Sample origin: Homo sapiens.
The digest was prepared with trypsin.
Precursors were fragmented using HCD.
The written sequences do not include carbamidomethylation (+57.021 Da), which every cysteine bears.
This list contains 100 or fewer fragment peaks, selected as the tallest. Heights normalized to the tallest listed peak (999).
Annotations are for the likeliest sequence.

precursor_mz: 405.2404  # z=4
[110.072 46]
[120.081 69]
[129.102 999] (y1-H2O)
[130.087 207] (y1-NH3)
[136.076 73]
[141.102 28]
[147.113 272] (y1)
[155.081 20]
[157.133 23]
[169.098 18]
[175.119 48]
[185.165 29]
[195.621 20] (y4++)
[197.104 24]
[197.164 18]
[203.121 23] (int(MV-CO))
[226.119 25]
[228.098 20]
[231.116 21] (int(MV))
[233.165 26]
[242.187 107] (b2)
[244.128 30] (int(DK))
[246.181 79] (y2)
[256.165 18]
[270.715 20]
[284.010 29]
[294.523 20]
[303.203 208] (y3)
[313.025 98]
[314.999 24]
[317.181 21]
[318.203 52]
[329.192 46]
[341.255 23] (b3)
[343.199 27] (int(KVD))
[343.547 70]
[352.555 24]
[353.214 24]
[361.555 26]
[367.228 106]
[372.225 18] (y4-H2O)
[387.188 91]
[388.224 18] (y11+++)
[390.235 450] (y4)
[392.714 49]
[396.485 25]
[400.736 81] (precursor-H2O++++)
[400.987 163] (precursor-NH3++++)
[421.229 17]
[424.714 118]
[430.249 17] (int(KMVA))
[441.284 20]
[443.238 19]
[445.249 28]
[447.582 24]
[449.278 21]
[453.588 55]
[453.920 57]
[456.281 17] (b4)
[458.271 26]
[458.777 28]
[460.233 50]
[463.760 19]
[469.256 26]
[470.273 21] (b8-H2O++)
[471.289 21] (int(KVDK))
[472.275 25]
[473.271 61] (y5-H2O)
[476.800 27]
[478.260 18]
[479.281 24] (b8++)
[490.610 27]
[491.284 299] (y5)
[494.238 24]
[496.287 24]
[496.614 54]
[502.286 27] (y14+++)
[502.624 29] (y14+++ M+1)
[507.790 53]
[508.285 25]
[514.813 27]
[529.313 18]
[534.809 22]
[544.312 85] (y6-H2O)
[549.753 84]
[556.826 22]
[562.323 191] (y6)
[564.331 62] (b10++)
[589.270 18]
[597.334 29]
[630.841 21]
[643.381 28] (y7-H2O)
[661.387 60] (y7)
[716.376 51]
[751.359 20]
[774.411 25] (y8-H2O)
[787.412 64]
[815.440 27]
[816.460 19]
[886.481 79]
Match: LKVDKNKMVATSGVK
Match probability: 0.99
Lower-ranked matches: none
Mods: none
Monoisotopic mass: 1616.9284 Da
Precursor error: +2.5 ppm
Matched intensity: 60%
Bond coverage: 11 of 14
Protein's organism: Homo sapiens
Neutral mass: 1616.932 Da